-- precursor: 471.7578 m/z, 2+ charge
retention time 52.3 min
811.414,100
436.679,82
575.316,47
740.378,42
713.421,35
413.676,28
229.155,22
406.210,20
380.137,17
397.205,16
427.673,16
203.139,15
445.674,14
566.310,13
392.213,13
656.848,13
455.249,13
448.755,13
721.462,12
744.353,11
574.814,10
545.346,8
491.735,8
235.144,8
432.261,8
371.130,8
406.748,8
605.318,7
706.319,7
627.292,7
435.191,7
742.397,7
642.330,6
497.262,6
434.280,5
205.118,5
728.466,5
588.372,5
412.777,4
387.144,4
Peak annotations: y_2 = 203.139, y_7 = 742.397, b_6 = 627.292, b_7 = 740.378, b_8 = 811.414, b_8++ = 406.210, b_8-H2O++ = 397.205
Interpretation: SLAHSMLAI
Confidence: high, 98%
Alternative assignments: n/a
Elemental formula: C41H71N11O12S
Calculated mass: 941.5004 Da
Precursor error: +0.6 ppm
Bonds covered: 4 of 8
Source protein: TSC22 domain family protein 4 (TSC22D4, Q9Y3Q8)
Taxon: Homo sapiens
Observed mass: 941.501 Da

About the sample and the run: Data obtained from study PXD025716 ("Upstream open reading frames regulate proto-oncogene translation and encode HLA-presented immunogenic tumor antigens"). The sample material stems from Homo sapiens. The sample: material: CD34-enriched hematopoietic progenitor cells from mobilized blood; clinical group: benign (no hematological malignancy); extract: HLA class I peptides (W6/32 immunoaffinity); method: nano-LC-MS/MS, Orbitrap Fusion Lumos, CID, positive. Digestion enzyme: none used. MS2 fragmentation method: CID.